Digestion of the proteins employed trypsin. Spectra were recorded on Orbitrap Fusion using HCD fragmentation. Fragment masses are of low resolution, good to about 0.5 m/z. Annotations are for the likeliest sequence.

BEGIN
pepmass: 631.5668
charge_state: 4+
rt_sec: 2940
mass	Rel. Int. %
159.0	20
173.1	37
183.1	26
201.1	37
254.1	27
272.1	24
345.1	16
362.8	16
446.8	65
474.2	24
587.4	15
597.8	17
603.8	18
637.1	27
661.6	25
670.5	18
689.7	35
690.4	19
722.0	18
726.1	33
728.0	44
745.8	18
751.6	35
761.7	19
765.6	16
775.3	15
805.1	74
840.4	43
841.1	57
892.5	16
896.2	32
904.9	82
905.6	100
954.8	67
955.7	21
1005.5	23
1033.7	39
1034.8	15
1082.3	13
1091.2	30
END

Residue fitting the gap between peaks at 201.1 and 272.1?
Difference 71.0, in line with alanine (A) (residue mass 71.0).

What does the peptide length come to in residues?
25 residues in total.

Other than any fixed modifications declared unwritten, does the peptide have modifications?
No, there is none to report.

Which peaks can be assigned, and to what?
173.1 a2; 183.1 b2-H2O; 201.1 b2; 254.1 b3-H2O; 272.1 b3; 362.8 y6²⁺; 446.8 y8²⁺; 474.2 y4; 587.4 y5; 603.8 y17³⁺; 661.6 y12²⁺; 670.5 y19³⁺; 689.7 y20³⁺; 726.1 y13²⁺; 728.0 y21³⁺; 751.6 y22³⁺; 761.7 y14²⁺; 775.3 y23³⁺; 805.1 y15²⁺; 840.4 y16²⁺; 892.5 y8; 904.9 y17²⁺; 954.8 y18²⁺; 1033.7 y20²⁺; 1091.2 y21²⁺

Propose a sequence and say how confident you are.
LSAADGTVEASAETGRDPAHIALDR
Confidence: 0.99

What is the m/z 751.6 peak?
You are looking at y22³⁺ at m/z 751.6, which corresponds to the last 22 residues (ADGTVEASAETGRDPAHIALDR), charge 3+.

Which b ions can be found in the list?
b2 and b3.

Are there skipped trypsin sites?
1, C-terminal to R16.